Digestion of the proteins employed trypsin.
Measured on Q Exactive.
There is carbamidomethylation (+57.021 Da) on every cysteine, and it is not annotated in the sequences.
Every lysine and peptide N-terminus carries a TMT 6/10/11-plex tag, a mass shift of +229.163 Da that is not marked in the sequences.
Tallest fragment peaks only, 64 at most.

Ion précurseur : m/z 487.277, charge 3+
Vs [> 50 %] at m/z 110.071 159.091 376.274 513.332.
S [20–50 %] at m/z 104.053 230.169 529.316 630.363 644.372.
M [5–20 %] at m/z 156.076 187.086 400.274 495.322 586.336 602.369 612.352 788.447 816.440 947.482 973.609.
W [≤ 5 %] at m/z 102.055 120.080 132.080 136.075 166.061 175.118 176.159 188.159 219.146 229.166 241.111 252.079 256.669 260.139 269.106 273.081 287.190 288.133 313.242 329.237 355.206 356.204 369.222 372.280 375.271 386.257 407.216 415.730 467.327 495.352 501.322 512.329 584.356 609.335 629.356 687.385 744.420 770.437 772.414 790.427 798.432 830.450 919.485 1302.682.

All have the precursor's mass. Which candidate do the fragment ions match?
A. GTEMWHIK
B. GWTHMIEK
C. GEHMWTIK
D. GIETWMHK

Option D: GIETWMHK. b and y ions matched: 2 for A, 2 for B, 2 for C and 11 for D.

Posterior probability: 99%
Peak labels:
102.055: immonium E
104.053: immonium M
110.071: immonium H
159.091: immonium W
230.169: tag ion
241.111: int MH-CO
260.139: int TW-CO
269.106: int MH
287.190: b1
288.133: int TW
372.280: a2
376.274: y1
400.274: b2
407.216: y4-NH3++
415.730: y4++
495.322: y2-H2O
501.322: a3
513.332: y2
529.316: b3
602.369: a4
612.352: b4-H2O
630.363: b4
644.372: y3
788.447: a5
798.432: b5-H2O
816.440: b5
830.450: y4
919.485: a6
947.482: b6